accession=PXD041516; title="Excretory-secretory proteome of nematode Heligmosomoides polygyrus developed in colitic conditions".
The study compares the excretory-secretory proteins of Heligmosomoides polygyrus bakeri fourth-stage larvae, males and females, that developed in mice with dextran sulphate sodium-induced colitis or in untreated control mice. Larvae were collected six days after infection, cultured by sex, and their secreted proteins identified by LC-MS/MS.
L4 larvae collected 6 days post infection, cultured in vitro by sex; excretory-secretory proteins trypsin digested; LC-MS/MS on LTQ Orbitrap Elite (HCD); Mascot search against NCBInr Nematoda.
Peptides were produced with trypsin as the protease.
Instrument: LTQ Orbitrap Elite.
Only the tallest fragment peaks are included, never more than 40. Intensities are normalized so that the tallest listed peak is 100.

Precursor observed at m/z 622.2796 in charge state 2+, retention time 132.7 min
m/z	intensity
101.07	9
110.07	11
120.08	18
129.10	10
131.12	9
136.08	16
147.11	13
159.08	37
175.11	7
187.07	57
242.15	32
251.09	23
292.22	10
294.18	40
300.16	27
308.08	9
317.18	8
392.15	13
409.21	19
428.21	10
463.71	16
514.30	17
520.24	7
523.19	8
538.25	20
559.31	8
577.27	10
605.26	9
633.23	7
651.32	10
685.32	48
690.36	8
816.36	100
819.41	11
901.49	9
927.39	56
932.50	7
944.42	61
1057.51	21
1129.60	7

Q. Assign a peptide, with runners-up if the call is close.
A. DALQMFEDFK
Assignment confidence: 90%

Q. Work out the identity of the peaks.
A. 101.07 imm(Q), 120.08 imm(F), 147.11 y1, 159.08 a2, 187.07 b2, 294.18 y2, 300.16 b3, 392.15 int(FED), 409.21 y3, 428.21 b4, 463.71 y7-H2O++, 520.24 y4-H2O, 523.19 int(MFED), 538.25 y4, 685.32 y5, 816.36 y6, 927.39 y7-NH3, 944.42 y7, 1057.51 y8

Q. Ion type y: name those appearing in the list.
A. y1, y2, y3, y4, y5, y6, y7 and y8.

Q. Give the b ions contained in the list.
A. b2, b3 and b4.

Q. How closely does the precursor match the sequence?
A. From the calculated m/z, 622.2868, an error of -11.6 ppm follows.

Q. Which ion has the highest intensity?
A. The peak at m/z 816.36 belongs to y6, i.e. the last 6 residues (MFEDFK), charge 1+.